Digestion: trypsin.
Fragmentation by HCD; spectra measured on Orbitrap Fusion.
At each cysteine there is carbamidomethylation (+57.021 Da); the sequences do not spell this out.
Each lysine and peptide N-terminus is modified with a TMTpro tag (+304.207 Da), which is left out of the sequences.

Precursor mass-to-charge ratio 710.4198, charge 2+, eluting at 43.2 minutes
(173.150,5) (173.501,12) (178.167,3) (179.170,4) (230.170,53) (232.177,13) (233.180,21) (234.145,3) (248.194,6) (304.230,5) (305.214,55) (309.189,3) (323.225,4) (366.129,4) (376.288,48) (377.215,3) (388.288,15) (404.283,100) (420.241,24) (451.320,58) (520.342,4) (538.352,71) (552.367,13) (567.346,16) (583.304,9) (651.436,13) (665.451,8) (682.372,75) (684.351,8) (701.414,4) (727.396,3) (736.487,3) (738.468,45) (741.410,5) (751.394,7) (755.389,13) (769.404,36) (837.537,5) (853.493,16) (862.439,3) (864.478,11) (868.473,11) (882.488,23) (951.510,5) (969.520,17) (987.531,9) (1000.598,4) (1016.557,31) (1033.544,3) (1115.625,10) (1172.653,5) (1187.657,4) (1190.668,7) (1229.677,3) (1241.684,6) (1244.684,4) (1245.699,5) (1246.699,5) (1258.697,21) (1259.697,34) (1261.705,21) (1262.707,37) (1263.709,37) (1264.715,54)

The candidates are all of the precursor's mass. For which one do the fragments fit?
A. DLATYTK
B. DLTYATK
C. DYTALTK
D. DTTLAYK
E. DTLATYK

Pick C, DYTALTK.

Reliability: firm, 99%
Peaks accounted for: [(305.214, "intact tag"), (420.241, "b1"), (451.320, "y1"), (552.367, "y2"), (583.304, "b2"), (665.451, "y3"), (684.351, "b3"), (701.414, "precursor-H2O²⁺"), (727.396, "a4"), (736.487, "y4"), (755.389, "b4"), (837.537, "y5"), (868.473, "b5"), (951.510, "b6-H2O"), (969.520, "b6"), (1000.598, "y6")]